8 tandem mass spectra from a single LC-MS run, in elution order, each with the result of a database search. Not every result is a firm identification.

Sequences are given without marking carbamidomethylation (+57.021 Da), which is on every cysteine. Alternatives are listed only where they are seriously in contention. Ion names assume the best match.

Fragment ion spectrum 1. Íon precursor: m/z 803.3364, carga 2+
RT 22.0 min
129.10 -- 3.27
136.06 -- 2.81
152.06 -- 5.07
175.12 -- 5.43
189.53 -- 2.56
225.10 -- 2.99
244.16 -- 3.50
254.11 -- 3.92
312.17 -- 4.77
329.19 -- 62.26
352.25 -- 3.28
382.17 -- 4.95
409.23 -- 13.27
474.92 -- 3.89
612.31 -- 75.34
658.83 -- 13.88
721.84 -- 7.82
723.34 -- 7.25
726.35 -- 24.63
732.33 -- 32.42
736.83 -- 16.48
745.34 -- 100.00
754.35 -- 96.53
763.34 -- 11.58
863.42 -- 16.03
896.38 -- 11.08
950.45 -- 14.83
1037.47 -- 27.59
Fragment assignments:
y1 +R: 175.12
y3 +PG: 329.19
y6 +PGE: 612.31
y7 +N: 726.35
y8 +H: 863.42
y9 +S: 950.45
y10 +S: 1037.47
y3-NH3: 312.17
b9-H3PO4: 896.38
parent-H3PO4++: 754.35
SH internal: 225.10
Hits:
- S(ph)TTQASSHNPGEPGR: 0.55
- STT(ph)QASSHNPGEPGR: 0.30
- ST(ph)TQASSHNPGEPGR: 0.15
Localization is not certain.

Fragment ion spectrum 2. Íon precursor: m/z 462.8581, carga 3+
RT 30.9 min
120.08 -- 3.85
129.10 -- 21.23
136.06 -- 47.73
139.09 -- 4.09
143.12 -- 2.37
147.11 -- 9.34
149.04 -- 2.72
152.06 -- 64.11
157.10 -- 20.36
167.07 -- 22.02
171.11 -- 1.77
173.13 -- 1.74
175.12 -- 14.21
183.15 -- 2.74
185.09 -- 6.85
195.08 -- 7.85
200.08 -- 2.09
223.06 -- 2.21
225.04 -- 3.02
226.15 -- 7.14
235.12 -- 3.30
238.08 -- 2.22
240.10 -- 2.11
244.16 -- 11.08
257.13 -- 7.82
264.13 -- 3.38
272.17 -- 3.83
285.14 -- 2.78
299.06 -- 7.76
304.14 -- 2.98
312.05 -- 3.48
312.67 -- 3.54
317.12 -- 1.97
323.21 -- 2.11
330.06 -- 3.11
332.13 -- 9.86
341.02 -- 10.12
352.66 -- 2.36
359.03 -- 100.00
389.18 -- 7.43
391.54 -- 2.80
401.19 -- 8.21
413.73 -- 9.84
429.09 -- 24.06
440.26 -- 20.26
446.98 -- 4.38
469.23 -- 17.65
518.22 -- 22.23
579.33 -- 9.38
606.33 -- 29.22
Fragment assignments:
y1 +R: 175.12
y4 +PPA: 440.26
y6++ +PS(ph): 352.66
b2 +SP: 185.09
y6-H3PO4: 606.33
b3-H2O: 264.13
a2: 157.10
Hits:
- SPPS(ph)PHPS(ph)PPAR: 0.75
- S(ph)PPSPHPS(ph)PPAR: 0.15
Localization is not certain.

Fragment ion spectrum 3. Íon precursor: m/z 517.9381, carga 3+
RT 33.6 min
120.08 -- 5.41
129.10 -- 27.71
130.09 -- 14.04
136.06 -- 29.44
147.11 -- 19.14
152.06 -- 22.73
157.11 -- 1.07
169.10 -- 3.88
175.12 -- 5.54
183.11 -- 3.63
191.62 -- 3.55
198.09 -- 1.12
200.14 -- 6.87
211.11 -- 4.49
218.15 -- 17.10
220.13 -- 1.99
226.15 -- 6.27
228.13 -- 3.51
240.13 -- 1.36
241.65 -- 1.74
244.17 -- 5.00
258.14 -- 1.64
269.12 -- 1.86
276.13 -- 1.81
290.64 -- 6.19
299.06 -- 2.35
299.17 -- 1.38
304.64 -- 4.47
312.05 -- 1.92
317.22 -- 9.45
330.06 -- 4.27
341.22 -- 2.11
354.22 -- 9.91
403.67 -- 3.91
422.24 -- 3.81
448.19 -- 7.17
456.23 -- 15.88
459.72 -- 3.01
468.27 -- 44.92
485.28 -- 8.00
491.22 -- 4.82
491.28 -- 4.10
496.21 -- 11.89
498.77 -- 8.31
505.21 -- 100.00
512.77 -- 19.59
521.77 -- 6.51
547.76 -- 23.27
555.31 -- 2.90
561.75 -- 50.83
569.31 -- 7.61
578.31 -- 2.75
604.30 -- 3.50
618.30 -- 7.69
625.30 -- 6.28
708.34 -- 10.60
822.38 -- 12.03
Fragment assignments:
y1 +K: 147.11
y2 +A: 218.15
y3 +V: 317.22
b2++ +RR: 157.11
b4++ +S(ph)G: 269.12
b5++ +A: 304.64
b8++ +SEA: 448.19
b9++ +N: 505.21
b10++ +L: 561.75
b11++ +I: 618.30
y1-H2O: 129.10
y1-NH3: 130.09
y2-H2O: 200.14
b3-H3PO4++: 191.62
b4-H3PO4++: 220.13
b6-H3PO4++: 299.17
b7-H2O++: 403.67
b9-H3PO4++: 456.23
b9-H2O++: 496.21
b10-H3PO4++: 512.77
b11-H3PO4++: 569.31
parent-H3PO4+++: 485.28
NL internal: 228.13
NLI internal: 341.22
Hits:
- RRS(ph)GASEANLIVAK: 0.99
Explained intensity: 58% | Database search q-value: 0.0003

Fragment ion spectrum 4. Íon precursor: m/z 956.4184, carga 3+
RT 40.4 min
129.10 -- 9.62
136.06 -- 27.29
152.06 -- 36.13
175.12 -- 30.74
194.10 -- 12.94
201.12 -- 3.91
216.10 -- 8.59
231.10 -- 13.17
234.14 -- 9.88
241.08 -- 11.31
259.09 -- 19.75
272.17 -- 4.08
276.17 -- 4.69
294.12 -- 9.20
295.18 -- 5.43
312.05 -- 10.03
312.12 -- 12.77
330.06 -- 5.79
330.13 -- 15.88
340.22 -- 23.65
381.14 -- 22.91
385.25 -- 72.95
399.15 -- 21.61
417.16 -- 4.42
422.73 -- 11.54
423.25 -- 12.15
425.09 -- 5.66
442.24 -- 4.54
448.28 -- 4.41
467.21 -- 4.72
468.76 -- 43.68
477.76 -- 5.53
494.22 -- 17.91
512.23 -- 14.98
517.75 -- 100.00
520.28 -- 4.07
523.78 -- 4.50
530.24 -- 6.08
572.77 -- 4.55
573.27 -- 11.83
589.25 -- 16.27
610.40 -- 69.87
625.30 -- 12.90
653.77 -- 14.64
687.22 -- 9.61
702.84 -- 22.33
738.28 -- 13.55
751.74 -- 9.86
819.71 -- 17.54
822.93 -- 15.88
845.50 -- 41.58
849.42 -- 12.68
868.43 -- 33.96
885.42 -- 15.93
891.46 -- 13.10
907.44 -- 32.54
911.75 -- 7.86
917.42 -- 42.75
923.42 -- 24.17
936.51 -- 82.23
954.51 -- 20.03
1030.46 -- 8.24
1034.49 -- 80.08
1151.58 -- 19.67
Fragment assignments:
y1 +R: 175.12
y3 +PI: 385.25
y5 +PK: 610.40
y8 +PCS(ph): 1034.49
y8++: 517.75
y16++: 917.42
b2 +EE: 259.09
b3 +A: 330.13
b4 +S: 417.16
b5 +L: 530.24
y6-H3PO4++: 340.22
y8-H3PO4: 936.51
y8-H3PO4++: 468.76
y9-H2O++: 572.77
y16-H3PO4++: 868.43
b2-H2O: 241.08
b3-H2O: 312.12
b4-H2O: 399.15
b5-H2O: 512.23
a2: 231.10
SL internal: 201.12
QS internal: 216.10
PCS(ph) internal: 425.09
Hits:
- EEASLLSHS(ph)PGTSNQSQPCS(ph)PKPIR: 0.50
- EEASLLS(ph)HSPGTSNQSQPCS(ph)PKPIR: 0.40
Localization is not certain.

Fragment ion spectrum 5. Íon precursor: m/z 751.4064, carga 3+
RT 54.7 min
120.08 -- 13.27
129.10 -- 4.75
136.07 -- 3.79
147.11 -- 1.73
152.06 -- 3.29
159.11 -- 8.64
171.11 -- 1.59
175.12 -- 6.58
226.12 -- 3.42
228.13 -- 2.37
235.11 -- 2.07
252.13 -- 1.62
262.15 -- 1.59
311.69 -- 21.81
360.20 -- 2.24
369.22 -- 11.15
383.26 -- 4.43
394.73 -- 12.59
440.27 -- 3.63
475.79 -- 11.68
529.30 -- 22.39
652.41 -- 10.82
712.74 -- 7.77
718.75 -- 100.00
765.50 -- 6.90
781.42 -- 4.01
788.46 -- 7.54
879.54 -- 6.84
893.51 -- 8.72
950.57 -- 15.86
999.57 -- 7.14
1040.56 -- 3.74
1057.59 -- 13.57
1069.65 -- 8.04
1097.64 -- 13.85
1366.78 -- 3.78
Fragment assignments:
y1 +R: 175.12
y3 +PP: 369.22
y5++ +PR: 311.69
b6: 652.41
b7 +L: 765.50
b7++: 383.26
b8 +N: 879.54
b8++: 440.27
b9 +A: 950.57
b9++: 475.79
b10 +F: 1097.64
b13 +PTA: 1366.78
y7-H3PO4: 788.46
y7-H3PO4++: 394.73
y10-H3PO4: 1057.59
y10-H3PO4++: 529.30
b17-H3PO4++: 893.51
a10: 1069.65
parent-H3PO4+++: 718.75
LN internal: 228.13
imm. F: 120.08
Hits:
- RLPATLLNAFPTAPS(ph)PRPPR: 0.99
Explained intensity: 84% | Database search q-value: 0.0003

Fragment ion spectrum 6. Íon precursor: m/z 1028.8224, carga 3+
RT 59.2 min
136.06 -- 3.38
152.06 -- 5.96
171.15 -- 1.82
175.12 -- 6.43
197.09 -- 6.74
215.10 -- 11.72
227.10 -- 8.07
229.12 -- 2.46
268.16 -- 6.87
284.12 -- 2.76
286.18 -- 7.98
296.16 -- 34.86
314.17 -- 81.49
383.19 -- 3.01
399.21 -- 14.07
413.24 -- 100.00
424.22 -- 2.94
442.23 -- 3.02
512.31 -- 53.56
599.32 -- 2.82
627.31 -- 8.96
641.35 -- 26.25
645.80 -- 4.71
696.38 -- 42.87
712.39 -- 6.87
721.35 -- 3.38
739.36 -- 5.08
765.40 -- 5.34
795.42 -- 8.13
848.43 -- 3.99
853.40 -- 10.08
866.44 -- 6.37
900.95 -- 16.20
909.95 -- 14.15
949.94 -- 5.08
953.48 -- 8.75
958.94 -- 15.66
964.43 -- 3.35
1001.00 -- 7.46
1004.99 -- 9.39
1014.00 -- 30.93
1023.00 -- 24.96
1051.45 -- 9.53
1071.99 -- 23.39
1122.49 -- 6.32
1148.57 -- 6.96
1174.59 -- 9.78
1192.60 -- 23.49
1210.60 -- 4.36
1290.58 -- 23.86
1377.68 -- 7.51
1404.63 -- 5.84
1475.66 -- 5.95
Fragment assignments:
y1 +R: 175.12
y3 +SH: 399.21
y5 +SL: 599.32
y6 +P: 696.38
y8 +TS(ph): 964.43
y9 +S: 1051.45
y10 +A: 1122.49
y12 +PA: 1290.58
y12++: 645.80
y13 +N: 1404.63
y14 +A: 1475.66
y19++: 958.94
y21++ +PE: 1071.99
b2 +(ac)-AT: 215.10
b3 +V: 314.17
b4 +V: 413.24
b5 +V: 512.31
b6 +E: 641.35
b7 +A: 712.39
y7-H3PO4: 765.40
y8-H3PO4: 866.44
y9-H3PO4: 953.48
y12-H3PO4: 1192.60
y14-H3PO4: 1377.68
y19-H3PO4++: 909.95
y19-H2O++: 949.94
y21-H3PO4++: 1023.00
b2-H2O: 197.09
b3-H2O: 296.16
b8-H2O: 795.42
a3: 286.18
EP internal: 227.10
VE internal: 229.12
PSGSI internal: 442.23
Hits:
- (ac)-ATVVVEATEPEPSGSIANPAASTS(ph)PSLSHR: 0.98
Explained intensity: 81%

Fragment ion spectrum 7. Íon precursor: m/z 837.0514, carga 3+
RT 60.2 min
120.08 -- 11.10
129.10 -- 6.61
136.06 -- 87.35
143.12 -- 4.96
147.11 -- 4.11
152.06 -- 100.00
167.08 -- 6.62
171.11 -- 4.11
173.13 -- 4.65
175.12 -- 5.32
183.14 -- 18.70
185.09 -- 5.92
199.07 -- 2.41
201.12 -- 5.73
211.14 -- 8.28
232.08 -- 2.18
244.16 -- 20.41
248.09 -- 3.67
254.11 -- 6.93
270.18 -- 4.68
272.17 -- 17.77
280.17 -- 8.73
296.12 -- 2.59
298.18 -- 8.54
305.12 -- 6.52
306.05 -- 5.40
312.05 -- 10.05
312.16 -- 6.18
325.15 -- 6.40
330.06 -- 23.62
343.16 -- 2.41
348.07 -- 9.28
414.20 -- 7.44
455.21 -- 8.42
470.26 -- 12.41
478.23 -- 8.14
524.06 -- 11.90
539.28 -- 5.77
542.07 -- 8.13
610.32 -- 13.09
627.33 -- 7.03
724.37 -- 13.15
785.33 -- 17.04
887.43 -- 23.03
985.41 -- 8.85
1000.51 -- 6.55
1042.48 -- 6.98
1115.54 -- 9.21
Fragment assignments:
y1 +K: 147.11
y2 +P: 244.16
y4 +PE: 470.26
y8: 985.41
b2 +LS: 201.12
b6: 627.33
y1-H2O: 129.10
y5-H3PO4: 539.28
y6-H3PO4: 610.32
y7-H3PO4: 724.37
y8-H3PO4: 887.43
y9-H3PO4: 1000.51
y10-H3PO4: 1115.54
b3-H2O: 312.16
a2: 173.13
PSL-H2O internal: 280.17
PSL internal: 298.18
PIED internal: 455.21
Hits:
- LSEPSLPIEDSQDLYNAS(ph)PEPK: 0.99
Explained intensity: 29%

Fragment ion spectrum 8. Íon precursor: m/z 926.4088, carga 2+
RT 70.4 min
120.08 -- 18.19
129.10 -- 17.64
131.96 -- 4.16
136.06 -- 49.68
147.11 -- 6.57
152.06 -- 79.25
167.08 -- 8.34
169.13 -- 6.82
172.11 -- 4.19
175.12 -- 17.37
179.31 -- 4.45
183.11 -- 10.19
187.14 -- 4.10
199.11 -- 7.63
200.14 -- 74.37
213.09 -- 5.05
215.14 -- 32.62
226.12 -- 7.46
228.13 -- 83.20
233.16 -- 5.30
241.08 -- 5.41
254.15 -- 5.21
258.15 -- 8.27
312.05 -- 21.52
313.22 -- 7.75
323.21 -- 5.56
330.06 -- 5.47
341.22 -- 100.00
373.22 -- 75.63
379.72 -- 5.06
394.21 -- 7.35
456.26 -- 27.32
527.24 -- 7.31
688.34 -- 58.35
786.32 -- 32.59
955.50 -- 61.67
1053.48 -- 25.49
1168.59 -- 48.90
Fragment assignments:
y1 +R: 175.12
y3 +PT: 373.22
y6 +TMT(ph): 786.32
y9 +PAV: 1053.48
y9++: 527.24
b2 +NL: 228.13
b3 +L: 341.22
y4-H3PO4: 456.26
y6-H3PO4: 688.34
y9-H3PO4: 955.50
b3-H2O: 323.21
a2: 200.14
a3: 313.22
PT internal: 199.11
imm. F: 120.08
Hits:
- NLLFS(ph)GSPAVTMT(ph)PTR: 0.50
- NLLFSGS(ph)PAVTMT(ph)PTR: 0.40
Localization is not certain.

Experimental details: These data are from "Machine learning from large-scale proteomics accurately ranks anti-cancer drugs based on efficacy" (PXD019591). The sample was taken from Homo sapiens. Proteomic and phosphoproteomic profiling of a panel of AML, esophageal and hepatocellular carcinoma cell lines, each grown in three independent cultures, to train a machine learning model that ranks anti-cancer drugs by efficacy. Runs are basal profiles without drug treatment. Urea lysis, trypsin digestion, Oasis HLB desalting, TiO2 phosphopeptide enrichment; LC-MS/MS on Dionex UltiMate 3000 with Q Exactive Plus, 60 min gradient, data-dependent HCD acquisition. The sample: material: cancer cell line. Peptides were produced with trypsin as the protease. Acquired on Q Exactive Plus.